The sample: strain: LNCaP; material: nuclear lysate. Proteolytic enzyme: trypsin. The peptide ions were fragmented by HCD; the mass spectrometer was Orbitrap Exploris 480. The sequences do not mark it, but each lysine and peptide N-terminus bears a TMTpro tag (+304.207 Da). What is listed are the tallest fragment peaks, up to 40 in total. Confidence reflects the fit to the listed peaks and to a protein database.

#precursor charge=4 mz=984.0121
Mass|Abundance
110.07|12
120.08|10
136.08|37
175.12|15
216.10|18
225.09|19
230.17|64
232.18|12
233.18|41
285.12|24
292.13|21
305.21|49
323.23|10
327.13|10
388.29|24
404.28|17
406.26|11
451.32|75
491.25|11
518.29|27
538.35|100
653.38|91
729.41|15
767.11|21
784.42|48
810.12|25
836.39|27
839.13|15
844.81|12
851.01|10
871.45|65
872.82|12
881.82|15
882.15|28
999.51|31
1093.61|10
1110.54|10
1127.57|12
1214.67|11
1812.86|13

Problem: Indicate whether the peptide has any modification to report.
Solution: None to report.

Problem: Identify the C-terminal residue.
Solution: Lysine (K)

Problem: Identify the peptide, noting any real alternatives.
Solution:
  TGEEDKKINEELESQYQQSMDSK (almost certain)

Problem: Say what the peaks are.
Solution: y2 at 538.35; y3 at 653.38; y1 at 451.32; y5 at 871.45; cleaved tag at 305.21; y4 at 784.42; Imm-Y at 136.08; y6 at 999.51; b15(3+) M+1 at 882.15; b5 at 836.39; b13(3+) at 810.12; b12(3+) at 767.11; internal QY at 292.13; internal SQ at 216.10; b15(3+) at 881.82; b14(3+) at 839.13; b11(3+) at 729.41; y7 at 1127.57; y6-H2O(2+) at 491.25; b1 at 406.26; b13(2+) at 1214.67; b11(2+) at 1093.61; b7(2+) at 851.01; y7-NH3 at 1110.54

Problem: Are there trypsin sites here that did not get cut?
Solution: Yes, 2: after K6 and K7.